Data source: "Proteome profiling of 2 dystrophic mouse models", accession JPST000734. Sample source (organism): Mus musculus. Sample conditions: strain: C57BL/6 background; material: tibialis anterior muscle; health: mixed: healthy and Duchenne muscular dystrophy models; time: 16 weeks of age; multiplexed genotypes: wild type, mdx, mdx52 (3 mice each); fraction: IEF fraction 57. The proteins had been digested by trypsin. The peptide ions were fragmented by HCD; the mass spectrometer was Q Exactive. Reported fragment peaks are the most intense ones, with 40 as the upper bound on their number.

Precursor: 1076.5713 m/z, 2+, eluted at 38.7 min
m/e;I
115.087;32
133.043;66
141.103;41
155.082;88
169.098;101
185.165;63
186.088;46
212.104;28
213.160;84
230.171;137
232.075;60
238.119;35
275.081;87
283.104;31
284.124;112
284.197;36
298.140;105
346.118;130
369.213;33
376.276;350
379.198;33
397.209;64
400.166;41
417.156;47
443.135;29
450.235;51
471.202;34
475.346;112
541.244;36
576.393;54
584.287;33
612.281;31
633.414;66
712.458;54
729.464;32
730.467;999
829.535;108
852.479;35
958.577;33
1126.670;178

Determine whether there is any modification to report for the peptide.
Yes, it bears carbamidomethylation on C4 and a TMT 6/10/11-plex tag on K20.

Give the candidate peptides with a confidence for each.
VLAC[Carbamidomethyl]NAGGPGEPAEVPGTVK[TMT6plex], very high, 99%

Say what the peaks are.
133.043	immonium C(cam)
141.103	internal PA-CO
155.082	internal GP
169.098	internal PA
185.165	a2
186.088	internal NA
212.104	internal GGP
213.160	b2
230.171	tag ion
232.075	internal AC[Carbamidomethyl]
275.081	internal C[Carbamidomethyl]N
284.124	internal PGE
284.197	b3
298.140	internal EPA
346.118	internal AC[Carbamidomethyl]N
376.276	y1
397.209	internal PAEV
417.156	internal AC[Carbamidomethyl]NA
475.346	y2
541.244	b5-NH3
576.393	y3
612.281	b6-NH3
633.414	y4
712.458	y5-H2O
730.467	y5
829.535	y6
958.577	y7
1126.670	y9

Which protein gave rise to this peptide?
Titin (Ttn, A2ASS6), residues 31896 to 31915.

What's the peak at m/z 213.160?
That peak, m/z 213.160, is b2: the first 2 residues (VL), charge 1+.